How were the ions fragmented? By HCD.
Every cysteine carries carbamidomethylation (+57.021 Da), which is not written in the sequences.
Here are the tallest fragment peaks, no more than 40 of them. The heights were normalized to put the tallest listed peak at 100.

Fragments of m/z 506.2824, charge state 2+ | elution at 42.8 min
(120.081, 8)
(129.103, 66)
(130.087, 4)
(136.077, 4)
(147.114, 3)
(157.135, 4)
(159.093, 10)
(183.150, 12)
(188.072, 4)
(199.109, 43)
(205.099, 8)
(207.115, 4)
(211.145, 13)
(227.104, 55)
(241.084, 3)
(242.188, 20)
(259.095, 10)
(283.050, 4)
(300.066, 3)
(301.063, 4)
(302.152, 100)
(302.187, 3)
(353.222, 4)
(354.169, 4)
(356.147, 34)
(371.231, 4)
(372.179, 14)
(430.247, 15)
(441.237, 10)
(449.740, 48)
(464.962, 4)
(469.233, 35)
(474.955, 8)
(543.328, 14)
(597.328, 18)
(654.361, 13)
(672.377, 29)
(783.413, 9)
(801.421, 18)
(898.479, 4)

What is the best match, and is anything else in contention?
IPEELKPW - 0.99

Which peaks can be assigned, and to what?
159.093 imm(W); 183.150 a2; 199.109 internal PE-CO; 205.099 y1; 211.145 b2; 227.104 internal PE; 241.084 internal EE-H2O; 242.188 internal LK; 259.095 internal EE; 302.152 y2; 353.222 internal ELK-H2O; 354.169 internal EEL-H2O; 356.147 internal PEE; 371.231 internal ELK; 372.179 internal EEL; 430.247 y3; 441.237 a4; 449.740 y7++; 469.233 b4; 543.328 y4; 597.328 internal PEELK; 654.361 y5-H2O; 672.377 y5; 783.413 y6-H2O; 801.421 y6; 898.479 y7

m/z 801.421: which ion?
m/z 801.421 is identified as y6, representing the last 6 residues (EELKPW), charge 1+.

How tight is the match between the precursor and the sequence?
The m/z calculates to 506.2791, so the error is +6.5 ppm.